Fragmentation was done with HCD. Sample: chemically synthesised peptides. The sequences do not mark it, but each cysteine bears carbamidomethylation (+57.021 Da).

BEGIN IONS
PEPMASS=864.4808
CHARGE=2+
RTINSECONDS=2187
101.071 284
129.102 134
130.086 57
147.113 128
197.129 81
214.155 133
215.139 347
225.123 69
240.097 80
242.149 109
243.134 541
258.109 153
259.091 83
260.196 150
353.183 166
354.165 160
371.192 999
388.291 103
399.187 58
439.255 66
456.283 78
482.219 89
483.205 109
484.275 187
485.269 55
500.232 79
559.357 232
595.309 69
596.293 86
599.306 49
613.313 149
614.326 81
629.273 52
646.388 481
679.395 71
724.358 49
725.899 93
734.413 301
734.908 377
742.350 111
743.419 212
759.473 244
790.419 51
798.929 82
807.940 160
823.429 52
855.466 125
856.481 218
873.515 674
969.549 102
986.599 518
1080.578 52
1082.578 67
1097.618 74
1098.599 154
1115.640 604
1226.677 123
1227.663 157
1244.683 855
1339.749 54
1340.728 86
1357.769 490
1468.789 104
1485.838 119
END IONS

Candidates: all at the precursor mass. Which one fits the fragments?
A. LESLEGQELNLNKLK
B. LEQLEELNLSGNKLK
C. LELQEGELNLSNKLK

B fits best.

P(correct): 0.99
Interpreted peaks: 101.071 is imm(Q), 129.102 is y1-H2O, 130.086 is y1-NH3, 147.113 is y1, 214.155 is int(QL-CO), 215.139 is a2, 225.123 is b2-H2O, 240.097 is int(EQ-H2O), 242.149 is int(QL), 243.134 is b2, 258.109 is int(EQ), 259.091 is int(EE), 260.196 is y2, 353.183 is b3-H2O, 354.165 is b3-NH3, 371.192 is b3, 388.291 is y3, 456.283 is a4, 484.275 is b4, 500.232 is int(EQLE), 559.357 is y5, 595.309 is b5-H2O, 596.293 is b5-NH3, 613.313 is b5, 646.388 is y6, 724.358 is b6-H2O, 734.413 is y13-H2O(2+), 734.908 is y13-NH3(2+), 743.419 is y13(2+), 759.473 is y7, 798.929 is y14-H2O(2+), 807.940 is y14(2+), 855.466 is prec-H2O(2+), 856.481 is y8-NH3, 873.515 is y8, 986.599 is y9, 1082.578 is b9, 1115.640 is y10, 1226.677 is y11-H2O, 1227.663 is y11-NH3, 1244.683 is y11, 1339.749 is y12-H2O, 1357.769 is y12, 1485.838 is y13